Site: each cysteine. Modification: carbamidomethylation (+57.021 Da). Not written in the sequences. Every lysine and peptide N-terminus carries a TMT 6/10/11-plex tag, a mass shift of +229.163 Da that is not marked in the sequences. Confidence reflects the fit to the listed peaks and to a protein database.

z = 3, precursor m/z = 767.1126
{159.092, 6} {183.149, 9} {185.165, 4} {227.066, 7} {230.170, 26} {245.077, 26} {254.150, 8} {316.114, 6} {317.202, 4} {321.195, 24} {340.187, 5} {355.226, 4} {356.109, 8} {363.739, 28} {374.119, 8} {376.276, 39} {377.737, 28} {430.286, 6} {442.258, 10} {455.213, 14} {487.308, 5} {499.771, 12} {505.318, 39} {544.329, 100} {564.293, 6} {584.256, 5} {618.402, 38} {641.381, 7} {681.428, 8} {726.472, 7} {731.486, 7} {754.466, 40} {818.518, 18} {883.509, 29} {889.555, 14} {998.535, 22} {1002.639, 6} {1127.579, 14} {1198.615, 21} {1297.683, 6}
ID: SLNPIEDEAVIASLLEK (prob. 99%)
Modified residues: only the fixed ones; Chemical formula: C97[13C]8H177N21[15N]2O33; Calculated monoisotopic mass: 2298.3088 Da; Mass error: +3.1 ppm; Intensity explained: 78%; Taxon: Homo sapiens; Precursor neutral mass: 2298.316 Da; Termini: one end was not made by the enzyme
Fragment ions:
227.07	internal ED-H2O
230.17	intact tag
245.08	internal ED
316.11	internal DEA
317.20	b1
340.19	internal PIE
356.11	internal EDE-H2O
374.12	internal EDE
376.28	y1
430.29	b2
455.21	internal PIED
487.31	y2-H2O
505.32	y2
544.33	b3
584.26	internal PIEDE
618.40	y3
641.38	b4
726.47	a5
731.49	y4
754.47	b5
818.52	y5
883.51	b6
889.56	y6
998.54	b7
1002.64	y7
1127.58	b8
1198.62	b9
1297.68	b10

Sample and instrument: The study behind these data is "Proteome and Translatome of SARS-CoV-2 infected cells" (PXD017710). The analysed material came from Homo sapiens. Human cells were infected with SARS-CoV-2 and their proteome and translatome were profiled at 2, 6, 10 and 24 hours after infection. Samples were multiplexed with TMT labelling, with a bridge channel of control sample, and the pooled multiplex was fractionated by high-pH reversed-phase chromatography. Sample details: run type: fraction series; material: cells; fraction: 4. The peptides result from digestion with trypsin. Setup: Q Exactive HF, HCD.